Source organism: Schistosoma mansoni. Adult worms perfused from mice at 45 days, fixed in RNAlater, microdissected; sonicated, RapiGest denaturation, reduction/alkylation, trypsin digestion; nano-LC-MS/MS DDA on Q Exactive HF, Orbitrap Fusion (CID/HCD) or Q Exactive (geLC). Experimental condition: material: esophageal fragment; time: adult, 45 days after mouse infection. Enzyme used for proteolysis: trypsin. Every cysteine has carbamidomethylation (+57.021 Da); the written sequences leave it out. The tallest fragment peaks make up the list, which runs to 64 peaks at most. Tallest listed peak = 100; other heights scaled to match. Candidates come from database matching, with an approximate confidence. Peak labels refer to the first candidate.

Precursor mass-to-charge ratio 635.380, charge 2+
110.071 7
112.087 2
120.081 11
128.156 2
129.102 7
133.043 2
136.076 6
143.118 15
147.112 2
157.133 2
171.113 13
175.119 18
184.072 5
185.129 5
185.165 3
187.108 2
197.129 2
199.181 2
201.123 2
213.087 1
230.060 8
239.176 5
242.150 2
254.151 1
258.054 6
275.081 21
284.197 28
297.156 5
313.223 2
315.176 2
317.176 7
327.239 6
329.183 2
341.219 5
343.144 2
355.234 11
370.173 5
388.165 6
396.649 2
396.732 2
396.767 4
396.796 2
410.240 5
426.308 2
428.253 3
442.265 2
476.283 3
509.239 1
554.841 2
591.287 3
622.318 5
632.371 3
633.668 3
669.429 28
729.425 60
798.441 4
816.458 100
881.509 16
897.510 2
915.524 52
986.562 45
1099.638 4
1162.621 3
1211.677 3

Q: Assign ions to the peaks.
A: [(175.119, "y1 +R"), (476.283, "y4 +SLT"), (632.371, "y6 +GV"), (729.425, "y7 +P"), (816.458, "y8 +S"), (915.524, "y9 +V"), (986.562, "y10 +A"), (1099.638, "y11 +L"), (171.113, "b2 +GL"), (284.197, "b3 +L"), (355.234, "b4 +A"), (881.509, "b10"), (798.441, "y8-H2O"), (897.510, "y9-H2O"), (143.118, "a2"), (327.239, "a4"), (157.133, "int LA-CO"), (185.129, "int LA"), (187.108, "int VS"), (201.123, "int SL"), (254.151, "int PGV"), (112.087, "immonium R-NH3")]

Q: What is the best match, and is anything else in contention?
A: GLLAVSPGVSLTR
Estimated probability: 99%

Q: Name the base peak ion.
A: The ion y8 accounts for m/z 816.458: the last 8 residues (SPGVSLTR), charge 1+.

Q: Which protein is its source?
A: Camp-dependent protein kinase type I-beta regulatory subunit, putative (A0A3Q0KDY6), residues 176 to 188 (other genes whose proteins hold it: 1).